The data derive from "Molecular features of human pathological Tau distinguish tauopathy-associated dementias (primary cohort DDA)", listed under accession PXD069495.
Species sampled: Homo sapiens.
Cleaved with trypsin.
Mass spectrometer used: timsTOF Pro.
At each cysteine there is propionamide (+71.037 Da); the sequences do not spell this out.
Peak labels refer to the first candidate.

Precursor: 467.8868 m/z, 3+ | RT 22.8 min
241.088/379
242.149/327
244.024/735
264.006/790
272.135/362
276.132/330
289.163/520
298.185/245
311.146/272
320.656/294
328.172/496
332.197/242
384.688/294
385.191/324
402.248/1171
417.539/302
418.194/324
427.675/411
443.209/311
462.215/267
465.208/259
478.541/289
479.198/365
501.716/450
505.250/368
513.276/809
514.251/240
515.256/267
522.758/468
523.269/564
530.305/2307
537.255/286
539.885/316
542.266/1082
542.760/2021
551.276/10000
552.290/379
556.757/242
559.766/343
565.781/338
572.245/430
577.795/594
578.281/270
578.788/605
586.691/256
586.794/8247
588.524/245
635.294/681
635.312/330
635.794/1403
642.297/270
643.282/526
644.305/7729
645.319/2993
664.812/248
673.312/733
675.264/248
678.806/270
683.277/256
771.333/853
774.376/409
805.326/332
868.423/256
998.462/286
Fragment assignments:
242.149,QI internal
272.135,y_2-NH3
289.163,y_2
328.172,GNR internal
402.248,y_3
427.675,b_9-H2O 2+
462.215,p-NH3 3+
513.276,y_4-NH3
514.251,y_8-NH3 2+
522.758,y_8 2+
530.305,y_4
542.266,y_9-H2O 2+
542.760,y_9-NH3 2+
551.276,y_9 2+
577.795,y_10-H2O 2+
578.281,y_10-NH3 2+
586.794,y_10 2+
635.294,y_11-H2O 2+
635.794,y_11-NH3 2+
644.305,y_11 2+
774.376,y_6
ID: GGDAGNREDQINR
Assignment confidence: 99%
Other candidates: none found
Precursor error: -0.5 ppm
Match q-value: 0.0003
Protein match: Large ribosomal subunit protein uL30 (RPL7, P18124)
Protein's organism: Homo sapiens
Observed mass: 1400.639 Da
Peptide ends: one end was not made by the enzyme